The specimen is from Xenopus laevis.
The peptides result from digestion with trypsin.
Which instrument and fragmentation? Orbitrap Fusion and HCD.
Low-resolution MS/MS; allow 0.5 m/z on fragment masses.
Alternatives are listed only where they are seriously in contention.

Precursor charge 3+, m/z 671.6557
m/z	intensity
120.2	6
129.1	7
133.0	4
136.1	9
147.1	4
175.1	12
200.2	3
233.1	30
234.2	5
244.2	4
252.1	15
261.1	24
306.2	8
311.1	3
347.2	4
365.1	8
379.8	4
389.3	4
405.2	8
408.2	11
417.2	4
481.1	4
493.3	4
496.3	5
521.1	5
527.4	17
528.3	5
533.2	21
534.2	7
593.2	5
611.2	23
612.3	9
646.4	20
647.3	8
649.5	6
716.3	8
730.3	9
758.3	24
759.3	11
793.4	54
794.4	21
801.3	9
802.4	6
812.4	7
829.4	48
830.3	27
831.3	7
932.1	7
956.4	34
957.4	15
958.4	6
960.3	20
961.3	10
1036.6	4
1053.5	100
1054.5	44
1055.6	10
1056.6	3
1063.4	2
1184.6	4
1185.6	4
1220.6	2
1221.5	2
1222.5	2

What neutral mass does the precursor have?
2011.945 Da [(m/z − 1.00728) × 3].

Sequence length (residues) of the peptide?
Residues: 16.

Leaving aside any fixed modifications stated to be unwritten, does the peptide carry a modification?
Modifications to report: none.

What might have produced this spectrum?
HNIMDFAMPYFIQVMR (secure, 99%)

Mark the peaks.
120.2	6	unknown
129.1	7	unknown
133.0	4	unknown
136.1	9	immonium Y
147.1	4	unknown
175.1	12	y1
200.2	3	unknown
233.1	30	unknown
234.2	5	unknown
244.2	4	unknown
252.1	15	b2
261.1	24	unknown
306.2	8	unknown
311.1	3	unknown
347.2	4	b3-H2O
365.1	8	b3
379.8	4	b6++
389.3	4	unknown
405.2	8	y3
408.2	11	unknown
417.2	4	unknown
481.1	4	unknown
493.3	4	unknown
496.3	5	b4
521.1	5	unknown
527.4	17	y8++
528.3	5	unknown
533.2	21	y4
534.2	7	y4 M+1
593.2	5	b5-H2O
611.2	23	b5
612.3	9	b5 M+1
646.4	20	y5
647.3	8	y5 M+1
649.5	6	unknown
716.3	8	unknown
730.3	9	a6
758.3	24	b6
759.3	11	unknown
793.4	54	y6
794.4	21	y6 M+1
801.3	9	a7
802.4	6	unknown
812.4	7	unknown
829.4	48	b7
830.3	27	b7 M+1
831.3	7	unknown
932.1	7	unknown
956.4	34	y7
957.4	15	y7 M+1
958.4	6	unknown
960.3	20	b8
961.3	10	b8 M+1
1036.6	4	unknown
1053.5	100	y8
1054.5	44	y8 M+1
1055.6	10	unknown
1056.6	3	unknown
1063.4	2	unknown
1184.6	4	y9
1185.6	4	unknown
1220.6	2	unknown
1221.5	2	unknown
1222.5	2	unknown

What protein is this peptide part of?
Clathrin heavy chain (cltc.S, A0A8J1MF51), residues 1590 to 1605; the same sequence is also encoded elsewhere (other genes: 1).

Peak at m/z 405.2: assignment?
m/z 405.2 is due to y3, that is, the last 3 residues (VMR), charge 1+.

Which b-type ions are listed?
b2, b3, b4, b5, b6, b7 and b8.

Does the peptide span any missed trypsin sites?
The peptide contains none.